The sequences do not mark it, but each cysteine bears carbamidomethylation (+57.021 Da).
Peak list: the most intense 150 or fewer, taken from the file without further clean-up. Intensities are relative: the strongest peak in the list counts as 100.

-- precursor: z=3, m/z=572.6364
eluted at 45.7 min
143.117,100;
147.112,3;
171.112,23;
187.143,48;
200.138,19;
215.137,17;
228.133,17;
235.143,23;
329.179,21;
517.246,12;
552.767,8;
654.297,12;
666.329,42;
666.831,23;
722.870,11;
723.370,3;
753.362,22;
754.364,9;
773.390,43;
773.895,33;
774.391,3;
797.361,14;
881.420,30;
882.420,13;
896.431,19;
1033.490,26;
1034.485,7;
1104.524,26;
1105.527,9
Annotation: y1 +K (147.112) | y6 (797.361) | y7 +V (896.431) | y8 +H (1033.490) | y8(2+) (517.246) | y9 +A (1104.524) | y9(2+) (552.767) | y11(2+) +NI (666.329) | y12(2+) +I (722.870) | y13(2+) +T (773.390) | b2 +GI (171.112) | a2 (143.117) | internal IT-CO (187.143) | internal IN-CO (200.138) | internal IT (215.137) | internal IN (228.133) | internal TIN (329.179) | y11(2+) 13C (666.831) | y12(2+) 13C (723.370) | y13(2+) 13C (773.895) | y13(2+) 13C2 (774.391) | y8 13C (1034.485) | y9 13C (1105.527)
Proposed peptide: GITINIAHVEYQTEK
Reliability: 0.99
Other candidates: none
PTMs: none; Monoisotopic mass: 1714.8890 Da; Error: -0.9 ppm; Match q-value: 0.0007; Measured neutral mass: 1714.887 Da

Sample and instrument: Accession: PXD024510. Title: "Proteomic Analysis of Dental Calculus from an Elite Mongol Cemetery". Proteolysis was carried out with trypsin. These spectra were measured on Q Exactive.